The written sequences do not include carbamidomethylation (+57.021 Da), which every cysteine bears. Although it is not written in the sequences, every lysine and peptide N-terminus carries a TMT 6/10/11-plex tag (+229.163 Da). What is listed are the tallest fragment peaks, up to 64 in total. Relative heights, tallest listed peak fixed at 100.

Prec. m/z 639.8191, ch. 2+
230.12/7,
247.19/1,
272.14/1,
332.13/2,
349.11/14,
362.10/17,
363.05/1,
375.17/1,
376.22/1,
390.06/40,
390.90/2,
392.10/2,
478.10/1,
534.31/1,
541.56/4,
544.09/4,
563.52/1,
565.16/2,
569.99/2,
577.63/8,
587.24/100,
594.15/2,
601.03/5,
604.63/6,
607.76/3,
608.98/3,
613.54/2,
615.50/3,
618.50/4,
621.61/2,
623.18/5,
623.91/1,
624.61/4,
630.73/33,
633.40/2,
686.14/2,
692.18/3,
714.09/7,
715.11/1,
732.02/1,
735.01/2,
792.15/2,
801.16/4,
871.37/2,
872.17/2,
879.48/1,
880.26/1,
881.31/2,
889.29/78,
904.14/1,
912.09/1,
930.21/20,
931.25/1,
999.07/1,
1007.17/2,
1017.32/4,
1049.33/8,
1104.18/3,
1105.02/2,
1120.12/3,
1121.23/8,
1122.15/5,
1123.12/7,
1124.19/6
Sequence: CPGGLSESSR (0.99)
Elemental formula: C48[13C]4H88N15[15N]O19S
Error: -0.0 ppm
Share of listed intensity explained: 51%
Species: Mus musculus
Stretches of unproven order: none
Peak identities:
230.12/7 = ?,
247.19/1 = ?,
272.14/1 = ?,
332.13/2 = ?,
349.11/14 = y3,
362.10/17 = a1,
363.05/1 = ?,
375.17/1 = ?,
376.22/1 = ?,
390.06/40 = b1,
390.90/2 = b1 isotope,
392.10/2 = ?,
478.10/1 = ?,
534.31/1 = ?,
541.56/4 = ?,
544.09/4 = b3,
563.52/1 = ?,
565.16/2 = ?,
569.99/2 = ?,
577.63/8 = ?,
587.24/100 = ?,
594.15/2 = ?,
601.03/5 = b4,
604.63/6 = ?,
607.76/3 = ?,
608.98/3 = ?,
613.54/2 = ?,
615.50/3 = ?,
618.50/4 = ?,
621.61/2 = ?,
623.18/5 = ?,
623.91/1 = ?,
624.61/4 = ?,
630.73/33 = p-H2O 2+,
633.40/2 = ?,
686.14/2 = ?,
692.18/3 = ?,
714.09/7 = b5,
715.11/1 = b5 isotope,
732.02/1 = ?,
735.01/2 = ?,
792.15/2 = y8,
801.16/4 = b6,
871.37/2 = y9-H2O,
872.17/2 = ?,
879.48/1 = ?,
880.26/1 = ?,
881.31/2 = ?,
889.29/78 = y9,
904.14/1 = ?,
912.09/1 = ?,
930.21/20 = b7,
931.25/1 = b7 isotope,
999.07/1 = ?,
1007.17/2 = ?,
1017.32/4 = b8,
1049.33/8 = ?,
1104.18/3 = b9,
1105.02/2 = b9 isotope,
1120.12/3 = ?,
1121.23/8 = ?,
1122.15/5 = ?,
1123.12/7 = ?,
1124.19/6 = ?

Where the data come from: Sample: Mus musculus. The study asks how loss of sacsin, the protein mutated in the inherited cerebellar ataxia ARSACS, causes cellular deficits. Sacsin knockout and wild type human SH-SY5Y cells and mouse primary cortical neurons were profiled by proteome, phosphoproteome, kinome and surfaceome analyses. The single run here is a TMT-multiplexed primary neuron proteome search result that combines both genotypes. Enzyme used for proteolysis: trypsin. Fragmentation mode: CID. Expect fragment mass errors of up to 0.5 m/z.